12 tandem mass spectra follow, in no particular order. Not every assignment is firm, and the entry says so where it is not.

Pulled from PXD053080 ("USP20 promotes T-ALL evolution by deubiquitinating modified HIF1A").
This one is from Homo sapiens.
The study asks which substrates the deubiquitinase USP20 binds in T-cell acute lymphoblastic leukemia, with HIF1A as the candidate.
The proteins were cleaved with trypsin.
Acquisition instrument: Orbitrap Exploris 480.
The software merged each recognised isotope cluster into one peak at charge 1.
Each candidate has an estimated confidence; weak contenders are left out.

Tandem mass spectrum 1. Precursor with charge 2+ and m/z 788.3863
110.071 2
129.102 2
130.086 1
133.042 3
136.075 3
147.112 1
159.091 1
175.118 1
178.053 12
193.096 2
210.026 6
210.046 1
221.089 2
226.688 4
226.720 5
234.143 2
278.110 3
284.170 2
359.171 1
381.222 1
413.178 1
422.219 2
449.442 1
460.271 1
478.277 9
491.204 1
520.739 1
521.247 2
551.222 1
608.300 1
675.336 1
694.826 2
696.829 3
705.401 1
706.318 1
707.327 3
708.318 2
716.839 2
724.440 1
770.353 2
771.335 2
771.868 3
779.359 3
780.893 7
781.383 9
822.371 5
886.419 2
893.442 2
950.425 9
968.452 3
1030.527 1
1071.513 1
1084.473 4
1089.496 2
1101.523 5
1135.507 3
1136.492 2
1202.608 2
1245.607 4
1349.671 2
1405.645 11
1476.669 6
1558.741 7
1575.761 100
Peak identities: 147.11 -> y(1) +K | 234.14 -> y(2) +S | 422.22 -> y(4) +ST | 608.30 -> y(5) +W | 1030.53 -> y(9) | 1245.61 -> y(12) +GSA | 1405.65 -> y(13) +C(+57.02) | 1476.67 -> y(14) +A | 968.45 -> b(10) | 129.10 -> y(1)-H2O | 130.09 -> y(1)-NH3 | 706.32 -> b(14)-H2O²⁺ | 110.07 -> immonium H | 133.04 -> immonium C(cam) | 159.09 -> immonium W
Proposed peptide: VAC(+57.02)GSAHTLAWSTSK
Estimated confidence: probable, 90%
Other contenders: none close
Mods: carbamidomethylation on C3
Species: Homo sapiens
Measured neutral mass: 1574.758 Da
Order not fixed by the main ion series: G4-A6, H7-A10, S12-T13

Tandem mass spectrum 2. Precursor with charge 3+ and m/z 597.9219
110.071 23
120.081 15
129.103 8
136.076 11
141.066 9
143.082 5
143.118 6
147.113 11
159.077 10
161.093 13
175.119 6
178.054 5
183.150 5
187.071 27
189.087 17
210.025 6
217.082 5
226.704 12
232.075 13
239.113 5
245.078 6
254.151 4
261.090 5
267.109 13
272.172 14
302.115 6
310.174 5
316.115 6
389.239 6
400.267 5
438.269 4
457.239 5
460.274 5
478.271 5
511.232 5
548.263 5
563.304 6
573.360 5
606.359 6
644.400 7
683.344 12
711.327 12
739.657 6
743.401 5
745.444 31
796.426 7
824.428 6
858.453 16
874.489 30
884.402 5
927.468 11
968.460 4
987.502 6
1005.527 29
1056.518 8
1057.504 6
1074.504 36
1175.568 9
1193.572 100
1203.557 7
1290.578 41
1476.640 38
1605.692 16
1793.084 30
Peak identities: 175.12 -> y(1) +R | 272.17 -> y(2) +P | 400.27 -> y(3) +K | 743.40 -> y(6) +DDL | 1074.50 -> y(9) +SED | 1203.56 -> y(10) +E | 1290.58 -> y(11) +S | 1476.64 -> y(13) +GE | 1605.69 -> y(14) +E | 187.07 -> b(2) +AD | 316.12 -> b(3) +E | 159.08 -> a(2)
Proposed peptide: ADEGESESEDDDLKPR
Estimated confidence: confident, 99%
Other contenders: none close
Mods: none
Species: Homo sapiens
Measured neutral mass: 1790.744 Da
Order not fixed by the main ion series: A1-D2, G4-E5, S8-D10, D11-L13

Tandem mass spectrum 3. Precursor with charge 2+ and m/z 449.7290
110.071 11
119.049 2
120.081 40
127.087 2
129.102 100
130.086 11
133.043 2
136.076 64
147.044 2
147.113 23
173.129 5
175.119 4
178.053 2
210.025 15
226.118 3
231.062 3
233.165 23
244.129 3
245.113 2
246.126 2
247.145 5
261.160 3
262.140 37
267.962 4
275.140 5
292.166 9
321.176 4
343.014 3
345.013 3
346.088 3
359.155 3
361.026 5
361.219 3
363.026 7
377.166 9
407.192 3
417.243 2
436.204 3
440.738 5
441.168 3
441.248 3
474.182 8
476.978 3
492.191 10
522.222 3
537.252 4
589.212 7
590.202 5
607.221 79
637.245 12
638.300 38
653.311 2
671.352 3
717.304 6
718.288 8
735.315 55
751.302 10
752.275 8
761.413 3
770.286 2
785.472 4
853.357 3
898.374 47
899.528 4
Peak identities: 147.11 -> y(1) +K | 321.18 -> y(3) +SS | 436.20 -> y(4) +D | 537.25 -> y(5) +T | 638.30 -> y(6) +T | 261.16 -> b(2) +FI | 129.10 -> y(1)-H2O | 130.09 -> y(1)-NH3 | 233.17 -> a(2) | 120.08 -> immonium F
Proposed peptide: FITTDSSK
Estimated confidence: probable, 85%
Other contenders: none close
Mods: none
Species: Homo sapiens
Measured neutral mass: 897.443 Da
Order not fixed by the main ion series: F1-I2

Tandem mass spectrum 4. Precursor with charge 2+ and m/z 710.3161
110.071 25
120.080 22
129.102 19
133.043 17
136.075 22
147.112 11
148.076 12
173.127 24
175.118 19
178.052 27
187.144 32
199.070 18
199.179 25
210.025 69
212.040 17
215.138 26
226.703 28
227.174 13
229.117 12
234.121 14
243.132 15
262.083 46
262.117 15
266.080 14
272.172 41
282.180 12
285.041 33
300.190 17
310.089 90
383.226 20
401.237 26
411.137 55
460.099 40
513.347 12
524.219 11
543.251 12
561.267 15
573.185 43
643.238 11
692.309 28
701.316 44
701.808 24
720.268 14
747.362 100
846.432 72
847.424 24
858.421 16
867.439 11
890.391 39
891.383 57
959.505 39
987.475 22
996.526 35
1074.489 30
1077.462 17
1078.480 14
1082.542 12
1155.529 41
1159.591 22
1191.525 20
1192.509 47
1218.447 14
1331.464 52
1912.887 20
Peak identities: 175.12 -> y(1) +R | 272.17 -> y(2) +P | 513.35 -> y(4) +LK | 858.42 -> y(7) +DDD | 987.48 -> y(8) +E | 1074.49 -> y(9) +S | 199.07 -> b(2)-H2O | 701.32 -> p-H2O²⁺ | 701.81 -> p-NH3²⁺
Proposed peptide: ESESEDDDLKPR
Estimated confidence: probable, 85%
Other contenders: none close
Mods: none
Species: Homo sapiens
Measured neutral mass: 1418.618 Da
Order not fixed by the main ion series: E1-E3, L9-K10

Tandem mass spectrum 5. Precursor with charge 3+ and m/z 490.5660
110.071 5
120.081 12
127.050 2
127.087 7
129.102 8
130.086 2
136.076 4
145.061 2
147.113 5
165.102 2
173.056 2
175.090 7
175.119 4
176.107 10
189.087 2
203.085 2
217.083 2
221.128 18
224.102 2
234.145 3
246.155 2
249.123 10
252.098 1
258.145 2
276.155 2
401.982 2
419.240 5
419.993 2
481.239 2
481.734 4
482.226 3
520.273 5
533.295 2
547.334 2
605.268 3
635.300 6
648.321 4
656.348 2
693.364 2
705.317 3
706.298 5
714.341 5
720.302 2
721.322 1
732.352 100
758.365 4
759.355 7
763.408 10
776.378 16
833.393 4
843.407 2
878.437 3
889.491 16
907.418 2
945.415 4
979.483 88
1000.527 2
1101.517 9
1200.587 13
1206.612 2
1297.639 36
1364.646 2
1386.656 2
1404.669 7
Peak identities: 147.11 -> y(1) +K | 276.16 -> y(2) +E | 720.30 -> y(6) | 945.42 -> y(8) +PQ | 1101.52 -> y(9) +R | 1200.59 -> y(10) +V | 1297.64 -> y(11) +P | 173.06 -> b(2) +DG | 129.10 -> y(1)-H2O | 130.09 -> y(1)-NH3 | 258.15 -> y(2)-H2O | 252.10 -> b(3)-H2O | 145.06 -> a(2)
Proposed peptide: DGPVRPQN(+0.98)AEEEK
Estimated confidence: confident, 98%
Other contenders: none close
Mods: deamidation on N8
Species: Homo sapiens
Measured neutral mass: 1468.676 Da
Order not fixed by the main ion series: D1-G2, P6-Q7, N8-E11

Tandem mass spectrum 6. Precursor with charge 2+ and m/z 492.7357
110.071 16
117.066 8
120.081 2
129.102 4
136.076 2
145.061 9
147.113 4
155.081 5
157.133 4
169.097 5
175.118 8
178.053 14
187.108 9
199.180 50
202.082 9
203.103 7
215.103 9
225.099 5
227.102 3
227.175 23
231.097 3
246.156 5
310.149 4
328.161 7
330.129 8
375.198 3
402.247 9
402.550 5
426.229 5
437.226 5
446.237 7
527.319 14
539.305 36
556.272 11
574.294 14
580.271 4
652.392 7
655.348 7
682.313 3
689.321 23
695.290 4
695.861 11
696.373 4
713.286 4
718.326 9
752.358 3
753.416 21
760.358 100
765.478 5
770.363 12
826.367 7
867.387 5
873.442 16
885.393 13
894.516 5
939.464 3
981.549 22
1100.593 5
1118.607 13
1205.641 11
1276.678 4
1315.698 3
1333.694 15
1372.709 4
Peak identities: 147.11 -> y(1) +K | 770.36 -> y(7) | 885.39 -> y(8) +D | 215.10 -> b(2) +VD | 330.13 -> b(3) +D | 129.10 -> y(1)-H2O | 752.36 -> y(7)-H2O | 867.39 -> y(8)-H2O | 187.11 -> a(2)
Proposed peptide: VDDEGPQPK
Estimated confidence: likely, 70%
Other contenders: none close
Measured neutral mass: 983.457 Da

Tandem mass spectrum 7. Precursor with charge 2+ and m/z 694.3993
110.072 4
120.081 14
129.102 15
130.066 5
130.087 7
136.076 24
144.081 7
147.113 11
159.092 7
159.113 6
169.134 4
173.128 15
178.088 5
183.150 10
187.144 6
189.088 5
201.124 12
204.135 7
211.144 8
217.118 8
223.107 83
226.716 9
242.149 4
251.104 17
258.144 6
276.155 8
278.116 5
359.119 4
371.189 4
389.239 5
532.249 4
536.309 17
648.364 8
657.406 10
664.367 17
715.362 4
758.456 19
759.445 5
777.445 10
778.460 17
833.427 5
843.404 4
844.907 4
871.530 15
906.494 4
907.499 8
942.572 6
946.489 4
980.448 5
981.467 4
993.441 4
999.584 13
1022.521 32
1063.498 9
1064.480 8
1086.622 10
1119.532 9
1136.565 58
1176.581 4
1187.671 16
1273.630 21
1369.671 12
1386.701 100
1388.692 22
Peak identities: 657.41 -> y(7) | 758.46 -> y(8) +T | 871.53 -> y(9) +L | 942.57 -> y(10) +A | 999.58 -> y(11) +G | 1086.62 -> y(12) +S | 1187.67 -> y(13) +T | 201.12 -> b(2) +SI | 371.19 -> b(4)-H2O | 173.13 -> a(2)
Proposed peptide: SITSGALTGAVLAAR
Estimated confidence: probable, 90%
Other contenders: none close
Mods: none
Species: Homo sapiens
Measured neutral mass: 1386.784 Da
Order not fixed by the main ion series: S1-I2, G9-R15

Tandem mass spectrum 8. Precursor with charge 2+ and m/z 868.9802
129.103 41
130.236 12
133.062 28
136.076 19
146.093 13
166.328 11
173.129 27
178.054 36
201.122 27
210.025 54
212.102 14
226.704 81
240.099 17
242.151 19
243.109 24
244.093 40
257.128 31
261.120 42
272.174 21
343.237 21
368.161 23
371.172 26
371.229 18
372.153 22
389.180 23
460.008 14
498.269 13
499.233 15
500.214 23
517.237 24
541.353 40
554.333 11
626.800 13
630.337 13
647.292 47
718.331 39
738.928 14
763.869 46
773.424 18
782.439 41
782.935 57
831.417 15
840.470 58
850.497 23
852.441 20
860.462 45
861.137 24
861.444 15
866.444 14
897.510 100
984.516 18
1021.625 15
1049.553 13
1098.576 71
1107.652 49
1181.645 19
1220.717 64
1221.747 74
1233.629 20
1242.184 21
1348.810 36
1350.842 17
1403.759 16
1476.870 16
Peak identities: 133.06 -> y(1) +N | 261.12 -> y(2) +Q | 389.18 -> y(3) +Q | 517.24 -> y(4) +Q | 840.47 -> y(7) +PLI | 201.12 -> b(2) +TV | 371.23 -> b(4) +GL | 897.51 -> b(9) | 1107.65 -> b(11) +PL | 554.33 -> b(11)²⁺ | 1220.72 -> b(12) +I | 1348.81 -> b(13) +Q | 1476.87 -> b(14) +Q | 738.93 -> b(14)²⁺ | 243.11 -> y(2)-H2O | 244.09 -> y(2)-NH3 | 371.17 -> y(3)-H2O | 372.15 -> y(3)-NH3 | 499.23 -> y(4)-H2O | 500.21 -> y(4)-NH3 | 173.13 -> a(2) | 343.24 -> a(4) | 860.46 -> p-NH3²⁺ | 498.27 -> int(IQQQ)
Proposed peptide: TVGLKPETAPLIQQQN
Estimated confidence: confident, 99%
Other contenders: none close
Mods: none
Species: Homo sapiens
Measured neutral mass: 1735.946 Da
Order not fixed by the main ion series: T1-V2, G3-L4, K5-A9, P10-L11

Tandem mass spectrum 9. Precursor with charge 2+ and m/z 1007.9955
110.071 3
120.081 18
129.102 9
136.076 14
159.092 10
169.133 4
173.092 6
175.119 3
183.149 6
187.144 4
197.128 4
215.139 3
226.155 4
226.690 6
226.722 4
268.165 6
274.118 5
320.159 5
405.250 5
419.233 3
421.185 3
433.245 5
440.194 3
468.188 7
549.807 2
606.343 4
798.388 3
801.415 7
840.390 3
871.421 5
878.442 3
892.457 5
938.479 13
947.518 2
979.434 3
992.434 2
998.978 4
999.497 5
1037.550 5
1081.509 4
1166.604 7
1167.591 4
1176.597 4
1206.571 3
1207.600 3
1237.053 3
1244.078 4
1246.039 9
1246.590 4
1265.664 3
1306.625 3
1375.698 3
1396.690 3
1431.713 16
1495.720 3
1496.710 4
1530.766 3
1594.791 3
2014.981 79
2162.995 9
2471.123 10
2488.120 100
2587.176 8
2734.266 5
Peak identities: 175.12 -> y(1) +R | 801.42 -> y(7) | 938.48 -> y(8) +H | 1037.55 -> y(9) +V | 1166.60 -> y(10) +E | 1265.66 -> y(11) +V | 1495.72 -> y(13) +DD | 1594.79 -> y(14) +V | 871.42 -> y(15)²⁺ +F | 274.12 -> b(2) +SW | 421.19 -> b(3) +F | 1496.71 -> b(13)-H2O | 998.98 -> p-H2O²⁺ | 110.07 -> immonium H | 120.08 -> immonium F | 159.09 -> immonium W
Proposed peptide: SWFVDDVEVHTAQTQPR
Estimated confidence: probable, 85%
Other contenders: none close
Mods: none
Measured neutral mass: 2013.976 Da
Order not fixed by the main ion series: S1-W2, T11-P16

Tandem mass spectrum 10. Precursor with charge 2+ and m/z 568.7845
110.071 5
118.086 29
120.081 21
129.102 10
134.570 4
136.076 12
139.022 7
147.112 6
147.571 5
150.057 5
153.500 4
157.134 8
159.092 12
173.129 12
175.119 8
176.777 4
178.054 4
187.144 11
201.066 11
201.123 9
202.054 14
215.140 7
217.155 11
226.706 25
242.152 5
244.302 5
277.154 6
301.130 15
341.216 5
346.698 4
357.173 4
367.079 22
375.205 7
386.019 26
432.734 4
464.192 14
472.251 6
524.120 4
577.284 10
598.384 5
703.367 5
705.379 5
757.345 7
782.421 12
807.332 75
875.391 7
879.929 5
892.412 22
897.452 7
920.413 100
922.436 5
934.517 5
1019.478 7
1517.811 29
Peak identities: 118.09 -> y(1) +V | 217.16 -> y(2) +V | 301.13 -> b(2) +YH | 464.19 -> b(3) +Y | 577.28 -> b(4) +I | 807.33 -> b(6) +DD | 920.41 -> b(7) +L | 1019.48 -> b(8) +V | 277.15 -> int(YI) | 110.07 -> immonium H | 136.08 -> immonium Y
Proposed peptide: YHYIDDLVV
Estimated confidence: confident, 99%
Other contenders: none close
Mods: none
Species: Homo sapiens
Measured neutral mass: 1135.554 Da
Order not fixed by the main ion series: Y1-H2

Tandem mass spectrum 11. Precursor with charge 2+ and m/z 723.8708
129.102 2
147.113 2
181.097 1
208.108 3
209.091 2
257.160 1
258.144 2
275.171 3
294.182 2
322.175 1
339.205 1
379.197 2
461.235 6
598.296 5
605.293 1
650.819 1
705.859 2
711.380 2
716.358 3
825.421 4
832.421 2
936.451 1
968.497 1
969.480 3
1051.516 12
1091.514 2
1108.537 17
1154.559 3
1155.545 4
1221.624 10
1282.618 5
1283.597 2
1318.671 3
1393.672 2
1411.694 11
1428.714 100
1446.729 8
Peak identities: 147.11 -> y(1) +K | 275.17 -> y(2) +Q | 461.24 -> y(4) +GE | 598.30 -> y(5) +H | 711.38 -> y(6) +L | 825.42 -> y(7) +N | 1051.52 -> y(9) +PE | 1108.54 -> y(10) +G | 1221.62 -> y(11) +L | 1318.67 -> y(12) +P | 339.21 -> b(3) +QPL | 650.82 -> b(12)²⁺ | 129.10 -> y(1)-H2O | 257.16 -> y(2)-H2O | 258.14 -> y(2)-NH3 | 936.45 -> y(8)-H2O | 1091.51 -> y(10)-NH3 | 208.11 -> b(2)-H2O | 209.09 -> b(2)-NH3 | 322.18 -> b(3)-NH3 | 379.20 -> b(4)-NH3 | 605.29 -> b(6)-NH3 | 832.42 -> b(8)-NH3 | 968.50 -> b(9)-H2O | 969.48 -> b(9)-NH3 | 1154.56 -> b(11)-H2O | 1155.55 -> b(11)-NH3 | 1282.62 -> b(12)-H2O | 1283.60 -> b(12)-NH3 | 1446.73 -> p
Proposed peptide: QPLGPENLHGEQK
Estimated confidence: confident, 99%
Other contenders: none close
Mods: none
Species: Homo sapiens
Measured neutral mass: 1445.727 Da
Order not fixed by the main ion series: P5-E6, G10-E11

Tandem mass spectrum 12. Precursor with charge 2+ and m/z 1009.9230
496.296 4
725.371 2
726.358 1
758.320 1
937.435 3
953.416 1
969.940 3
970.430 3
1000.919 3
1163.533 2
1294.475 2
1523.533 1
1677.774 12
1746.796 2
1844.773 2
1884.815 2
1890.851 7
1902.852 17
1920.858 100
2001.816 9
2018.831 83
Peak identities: 496.30 -> y(4) | 725.37 -> y(6) +ND | 937.44 -> y(8) +PD | 1163.53 -> y(10) +PE | 1677.77 -> y(14) | 1844.77 -> y(15) +S(+79.97) | 1294.48 -> b(11) | 1523.53 -> b(13) +ND | 1746.80 -> y(15)-H3PO4 | 758.32 -> b(7)-H3PO4 | 1000.92 -> p-H2O²⁺ | 2018.83 -> p
Proposed peptide: SSS(+79.97)PC(+57.02)RTPEPDNDAHLR
Estimated confidence: probable, 85%
Other contenders: none close
Mods: phosphorylation on S3 and carbamidomethylation on C5
Species: Homo sapiens
Measured neutral mass: 2017.831 Da
Order not fixed by the main ion series: P4-T7, P8-E9, P10-D11, N12-D13, A14-R17